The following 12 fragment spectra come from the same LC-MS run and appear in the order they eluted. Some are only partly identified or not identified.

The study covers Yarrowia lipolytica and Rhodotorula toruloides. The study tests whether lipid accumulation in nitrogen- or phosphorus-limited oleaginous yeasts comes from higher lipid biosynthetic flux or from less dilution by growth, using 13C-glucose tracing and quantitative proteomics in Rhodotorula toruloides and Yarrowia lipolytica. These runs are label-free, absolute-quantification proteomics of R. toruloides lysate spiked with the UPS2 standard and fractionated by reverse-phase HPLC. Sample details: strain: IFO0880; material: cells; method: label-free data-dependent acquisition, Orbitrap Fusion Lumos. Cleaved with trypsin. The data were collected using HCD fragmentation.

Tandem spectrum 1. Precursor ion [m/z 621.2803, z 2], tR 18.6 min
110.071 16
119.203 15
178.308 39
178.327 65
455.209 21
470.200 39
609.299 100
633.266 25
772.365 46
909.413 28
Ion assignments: y5 609.299, y6 772.365, y7 909.413, y7²⁺ 455.209, b5 470.200, b6 633.266, immonium H 110.071
Plausible peptides:
1) SSSAHYPSYSR | probable, 90%
Modified residues: none
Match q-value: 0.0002
Observed mass: 1240.546 Da
Order not fixed by the main ion series: S1-A4, P7-R11

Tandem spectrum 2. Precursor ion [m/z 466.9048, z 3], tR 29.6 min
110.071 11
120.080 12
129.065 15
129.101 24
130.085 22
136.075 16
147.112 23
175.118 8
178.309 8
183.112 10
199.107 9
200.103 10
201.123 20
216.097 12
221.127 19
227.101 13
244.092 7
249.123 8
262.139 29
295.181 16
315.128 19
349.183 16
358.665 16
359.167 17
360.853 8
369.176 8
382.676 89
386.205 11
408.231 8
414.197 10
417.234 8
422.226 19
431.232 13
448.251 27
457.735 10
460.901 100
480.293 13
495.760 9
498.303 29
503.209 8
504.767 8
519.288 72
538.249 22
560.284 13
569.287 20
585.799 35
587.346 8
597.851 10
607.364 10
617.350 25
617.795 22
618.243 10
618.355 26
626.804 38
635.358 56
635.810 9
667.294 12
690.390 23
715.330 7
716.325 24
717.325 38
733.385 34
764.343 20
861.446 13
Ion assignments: y1 147.112, y2 262.139, y4 538.249, y5 667.294, y6 764.343, y6²⁺ 382.676, y9²⁺ 585.799, b4 498.303, b5 635.358, b7 861.446, b7²⁺ 431.232, b8²⁺ 504.767, b9²⁺ 569.287, b10²⁺ 626.804, y1-H2O 129.101, y1-NH3 130.085, b4-H2O 480.293, b5-H2O 617.350, b7-H2O²⁺ 422.226, b8-H2O²⁺ 495.760, b9-H2O²⁺ 560.284, b10-H2O²⁺ 617.795, a2 201.123, a5 607.364, precursor-H2O³⁺ 460.901, internal PE-CO 199.107, internal PE 227.101, internal PEFE 503.209, internal PEFED 618.243, immonium H 110.071, immonium F 120.080
Plausible peptides:
1) EVLRHPEFEDK | confident, 99%
Modified residues: none
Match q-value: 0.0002
Observed mass: 1397.693 Da
Order not fixed by the main ion series: E1-V2, L3-R4

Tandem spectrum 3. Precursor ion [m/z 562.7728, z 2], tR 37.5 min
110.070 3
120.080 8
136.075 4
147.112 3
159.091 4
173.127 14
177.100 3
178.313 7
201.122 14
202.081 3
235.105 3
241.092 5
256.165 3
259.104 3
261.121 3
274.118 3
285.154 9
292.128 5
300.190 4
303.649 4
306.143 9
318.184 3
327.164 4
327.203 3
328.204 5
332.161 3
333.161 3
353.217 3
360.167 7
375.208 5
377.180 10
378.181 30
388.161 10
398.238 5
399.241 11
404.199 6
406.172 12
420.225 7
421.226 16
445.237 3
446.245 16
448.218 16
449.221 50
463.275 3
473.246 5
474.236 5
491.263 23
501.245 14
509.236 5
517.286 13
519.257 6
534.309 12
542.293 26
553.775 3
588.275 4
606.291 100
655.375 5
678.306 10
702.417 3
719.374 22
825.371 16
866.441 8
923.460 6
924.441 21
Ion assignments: y1 147.112, y5 509.236, y6 606.291, y6²⁺ 303.649, y7 719.374, y8 866.441, y9 923.460, b3 202.081, b4 259.104, b5 406.172, b6 519.257, y2-NH3 201.122, y5-CH4SO 445.237, y6-CH4SO 542.293, y6-H2O 588.275, y7-CH4SO 655.375, b4-H2O 241.092, b5-H2O 388.161, b6-H2O 501.245, a6 491.263, precursor-H2O²⁺ 553.775, internal SGF-H2O 274.118, internal SGF 292.128, immonium F 120.080
Plausible peptides:
1) GGSGFLPGSM[Oxidation]AK | confident, 99%
Modified residues: oxidation on M10
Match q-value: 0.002
Observed mass: 1123.531 Da
Order not fixed by the main ion series: G1-S3, G8-A11

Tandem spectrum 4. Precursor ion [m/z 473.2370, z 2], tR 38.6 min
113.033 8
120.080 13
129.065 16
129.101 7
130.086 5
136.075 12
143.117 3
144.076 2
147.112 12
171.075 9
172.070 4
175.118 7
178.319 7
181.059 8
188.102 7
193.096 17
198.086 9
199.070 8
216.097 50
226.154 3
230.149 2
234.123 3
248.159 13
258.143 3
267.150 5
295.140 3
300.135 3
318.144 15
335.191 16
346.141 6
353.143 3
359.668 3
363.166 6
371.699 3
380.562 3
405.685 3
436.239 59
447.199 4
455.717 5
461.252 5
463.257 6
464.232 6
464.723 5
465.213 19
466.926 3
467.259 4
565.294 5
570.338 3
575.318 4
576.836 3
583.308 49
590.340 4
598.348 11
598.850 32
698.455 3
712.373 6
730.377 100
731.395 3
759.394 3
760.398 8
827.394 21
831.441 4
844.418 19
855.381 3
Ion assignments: y1 147.112, y2 248.159, y3 335.191, y4 436.239, y5 583.308, y6 730.377, y7 844.418, b2 216.097, b3 363.166, y1-H2O 129.101, y1-NH3 130.086, y2-H2O 230.149, y5-H2O 565.294, y7-NH3 827.394, b2-H2O 198.086, b2-NH3 199.070, b3-NH3 346.141, a2 188.102, precursor-H2O²⁺ 464.232, precursor-NH3²⁺ 464.723, immonium F 120.080
Plausible peptides:
1) TNFFTSTK | confident, 99%
Modified residues: none
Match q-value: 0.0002
Observed mass: 944.459 Da
Order not fixed by the main ion series: none

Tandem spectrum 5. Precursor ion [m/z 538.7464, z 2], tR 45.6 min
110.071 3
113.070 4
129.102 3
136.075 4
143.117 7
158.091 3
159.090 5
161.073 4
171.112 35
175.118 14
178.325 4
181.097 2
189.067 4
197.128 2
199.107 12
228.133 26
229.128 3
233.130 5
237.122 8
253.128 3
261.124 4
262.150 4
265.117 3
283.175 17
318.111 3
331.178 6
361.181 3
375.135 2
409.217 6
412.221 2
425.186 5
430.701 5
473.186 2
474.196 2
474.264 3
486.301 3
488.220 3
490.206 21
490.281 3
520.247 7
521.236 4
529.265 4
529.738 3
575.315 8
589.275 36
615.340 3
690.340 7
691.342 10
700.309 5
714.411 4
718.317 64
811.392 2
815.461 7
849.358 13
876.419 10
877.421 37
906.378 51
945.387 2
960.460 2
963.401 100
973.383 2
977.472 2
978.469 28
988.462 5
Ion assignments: y1 175.118, y2 262.150, y3 490.206, y4 589.275, y5 718.317, y6 849.358, y6²⁺ 425.186, y7 906.378, y8 963.401, b2 171.112, b3 228.133, b5 488.220, y1-NH3 158.091, y5-H2O 700.309, y8-H2O 945.387, a2 143.117, precursor-H2O²⁺ 529.738, internal GM-CO 161.073, internal GM 189.067, internal GME 318.111, internal GGME 375.135
Plausible peptides:
1) LGGMEVC[Nethylmaleimide]SR | confident, 99%
Modified residues: N-ethylmaleimide on C7
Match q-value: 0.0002
Observed mass: 1075.478 Da
Order not fixed by the main ion series: none

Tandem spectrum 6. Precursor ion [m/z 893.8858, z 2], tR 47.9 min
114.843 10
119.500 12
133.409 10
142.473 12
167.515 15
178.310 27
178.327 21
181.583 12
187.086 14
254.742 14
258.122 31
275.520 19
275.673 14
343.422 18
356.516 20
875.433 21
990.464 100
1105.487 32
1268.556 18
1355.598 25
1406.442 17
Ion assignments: y10 990.464, y11 1105.487, y12 1268.556, y13 1355.598, b2 258.122
Plausible peptides:
1) AWSSSYDPSGANGWSSK | probable, 90%
Modified residues: none
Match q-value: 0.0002
Observed mass: 1785.757 Da
Order not fixed by the main ion series: A1-W2, P8-K17

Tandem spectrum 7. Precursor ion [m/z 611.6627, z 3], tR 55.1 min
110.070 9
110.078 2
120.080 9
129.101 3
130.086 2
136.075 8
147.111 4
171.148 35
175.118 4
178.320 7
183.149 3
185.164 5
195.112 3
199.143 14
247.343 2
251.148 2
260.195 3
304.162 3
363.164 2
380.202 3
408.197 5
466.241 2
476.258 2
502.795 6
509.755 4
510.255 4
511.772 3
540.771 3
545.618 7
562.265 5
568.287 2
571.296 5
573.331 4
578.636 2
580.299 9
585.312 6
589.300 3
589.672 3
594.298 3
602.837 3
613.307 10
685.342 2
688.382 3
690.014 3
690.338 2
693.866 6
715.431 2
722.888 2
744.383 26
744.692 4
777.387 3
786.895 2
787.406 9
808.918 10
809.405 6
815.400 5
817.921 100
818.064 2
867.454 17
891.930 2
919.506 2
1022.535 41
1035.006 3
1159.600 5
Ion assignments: y1 175.118, y9 1022.535, y9²⁺ 511.772, y10 1159.600, y10²⁺ 580.299, y12²⁺ 693.866, y13²⁺ 744.383, y14²⁺ 817.921, y14³⁺ 545.618, y15²⁺ 867.454, y15³⁺ 578.636, b2 199.143, y10-H2O²⁺ 571.296, y12-NH3²⁺ 685.342, y14-H2O²⁺ 808.918, y14-NH3²⁺ 809.405, a2 171.148, internal LH 251.148, internal FTN 363.164, internal TNLH 466.241, immonium H 110.070, immonium F 120.080
Plausible peptides:
1) VVFTNLHPSLDANHLR | probable, 90%
Modified residues: none
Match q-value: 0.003
Observed mass: 1831.966 Da
Order not fixed by the main ion series: N5-L6, P8-L15

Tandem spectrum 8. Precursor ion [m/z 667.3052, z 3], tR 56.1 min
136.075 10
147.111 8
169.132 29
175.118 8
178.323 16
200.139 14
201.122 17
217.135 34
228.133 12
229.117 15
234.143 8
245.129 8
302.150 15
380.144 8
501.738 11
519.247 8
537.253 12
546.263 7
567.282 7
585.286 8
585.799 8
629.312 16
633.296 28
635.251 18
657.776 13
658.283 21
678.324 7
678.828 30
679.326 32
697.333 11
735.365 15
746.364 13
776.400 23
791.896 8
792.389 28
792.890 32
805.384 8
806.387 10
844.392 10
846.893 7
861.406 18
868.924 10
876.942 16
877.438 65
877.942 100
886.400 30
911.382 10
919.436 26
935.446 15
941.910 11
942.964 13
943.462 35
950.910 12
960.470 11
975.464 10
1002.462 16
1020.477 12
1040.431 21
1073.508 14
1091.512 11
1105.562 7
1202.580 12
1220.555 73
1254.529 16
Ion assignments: y1 175.118, y4 519.247, y5 633.296, y6 746.364, y7 861.406, y8 960.470, y10 1202.580, y15²⁺ 886.400, y16²⁺ 950.910, b2 229.117, b8 911.382, b9 1040.431, b11 1254.529, y7-NH3 844.392, y8-NH3 943.462, y16-H2O²⁺ 941.910, a2 201.122
Plausible peptides:
1) VEMDGHEIEVDLNTNER | confident, 99%
Modified residues: none
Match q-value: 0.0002
Observed mass: 1998.894 Da
Order not fixed by the main ion series: M3-E7, T14-E16

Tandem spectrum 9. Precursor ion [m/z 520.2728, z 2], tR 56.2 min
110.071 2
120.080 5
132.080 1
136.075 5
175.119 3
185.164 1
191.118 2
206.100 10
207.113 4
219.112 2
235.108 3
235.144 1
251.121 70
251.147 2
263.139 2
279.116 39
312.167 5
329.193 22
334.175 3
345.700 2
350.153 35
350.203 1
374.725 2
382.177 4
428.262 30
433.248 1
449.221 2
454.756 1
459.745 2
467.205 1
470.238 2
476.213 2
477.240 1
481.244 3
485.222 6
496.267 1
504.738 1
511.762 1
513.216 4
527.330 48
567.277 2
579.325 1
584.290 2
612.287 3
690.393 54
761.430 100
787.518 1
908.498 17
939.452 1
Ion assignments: y1 175.119, y3 329.193, y4 428.262, y5 527.330, y6 690.393, y6²⁺ 345.700, y7 761.430, y8 908.498, y8²⁺ 454.756, b2 279.116, b3 350.153, b4 513.216, b5 612.287, y3-NH3 312.167, a2 251.121, a4 485.222, a5 584.290, precursor-NH3²⁺ 511.762, internal FA-CO 191.118, internal AY-CO 207.113, internal FA 219.112, internal AY 235.108, internal YV-CO 235.144, internal YV 263.139, internal AYV 334.175, internal FAY 382.177, internal AYVV 433.248, internal FAYV 481.244, immonium F 120.080, immonium Y 136.075
Plausible peptides:
1) MFAYVVPGR | confident, 99%
Modified residues: none
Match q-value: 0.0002
Observed mass: 1038.531 Da
Order not fixed by the main ion series: P7-G8

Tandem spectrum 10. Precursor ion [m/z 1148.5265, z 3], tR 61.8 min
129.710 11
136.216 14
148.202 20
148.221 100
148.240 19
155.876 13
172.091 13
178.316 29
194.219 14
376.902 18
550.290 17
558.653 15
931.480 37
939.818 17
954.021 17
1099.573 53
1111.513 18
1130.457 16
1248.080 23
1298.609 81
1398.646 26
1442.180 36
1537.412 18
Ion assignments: y9 931.480, y11 1099.573, y11²⁺ 550.290, y26²⁺ 1248.080, y27²⁺ 1298.609, y30²⁺ 1442.180
Plausible peptides:
1) TSDEGASSITSDAGSIVDHDAEGAAPAPGESSVSIR | possible, 60%
Observed mass: 3442.558 Da

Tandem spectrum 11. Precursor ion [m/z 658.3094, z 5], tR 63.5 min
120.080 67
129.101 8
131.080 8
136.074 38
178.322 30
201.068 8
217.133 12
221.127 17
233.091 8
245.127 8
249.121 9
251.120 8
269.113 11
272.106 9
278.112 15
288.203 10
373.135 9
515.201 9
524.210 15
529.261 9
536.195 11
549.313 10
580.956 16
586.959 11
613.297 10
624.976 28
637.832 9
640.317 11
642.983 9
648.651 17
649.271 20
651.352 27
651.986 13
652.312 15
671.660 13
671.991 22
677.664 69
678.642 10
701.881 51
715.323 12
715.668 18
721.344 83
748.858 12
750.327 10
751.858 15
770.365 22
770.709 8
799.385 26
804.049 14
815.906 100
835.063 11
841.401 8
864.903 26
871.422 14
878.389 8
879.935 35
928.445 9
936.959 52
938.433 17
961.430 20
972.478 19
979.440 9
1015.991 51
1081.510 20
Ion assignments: y9²⁺ 549.313, y11²⁺ 651.352, y12²⁺ 701.881, y13²⁺ 815.906, y14²⁺ 879.935, y14³⁺ 586.959, y15²⁺ 936.959, y15³⁺ 624.976, y16²⁺ 972.478, y16³⁺ 648.651, y17²⁺ 1015.991, y17³⁺ 677.664, y18²⁺ 1081.510, y18³⁺ 721.344, y19³⁺ 770.365, y20³⁺ 804.049, b2 278.112, b4 536.195, b6 750.327, b7 878.389, b8 979.440, y1-H2O 129.101, y14-NH3²⁺ 871.422, y15-NH3²⁺ 928.445, b8-H2O 961.430, internal TF-CO 221.127, internal TF 249.121, internal NEE 373.135, immonium F 120.080, immonium Y 136.074
Plausible peptides:
1) YNEELTQTFMSANQC[Nethylmaleimide]TGFHTRLEASRK | confident, 99%
Modified residues: N-ethylmaleimide on C15
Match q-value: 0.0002
Observed mass: 3286.511 Da
Order not fixed by the main ion series: Y1-N2, L5-T6, G17-F18, H19-K27

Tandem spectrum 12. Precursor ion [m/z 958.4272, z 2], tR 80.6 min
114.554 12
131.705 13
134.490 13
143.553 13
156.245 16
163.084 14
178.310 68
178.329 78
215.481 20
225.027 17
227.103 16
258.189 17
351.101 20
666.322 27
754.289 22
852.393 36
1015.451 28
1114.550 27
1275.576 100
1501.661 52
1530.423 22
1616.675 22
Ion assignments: y5 666.322, y6 852.393, y7 1015.451, y9 1275.576, y11 1501.661, y12 1616.675
Plausible peptides:
1) EGIDPEPYYWFTDQR | probable, 90%
Modified residues: none
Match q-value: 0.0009
Observed mass: 1914.840 Da
Order not fixed by the main ion series: E1-I3, P5-E6, P7-Y8, F11-R15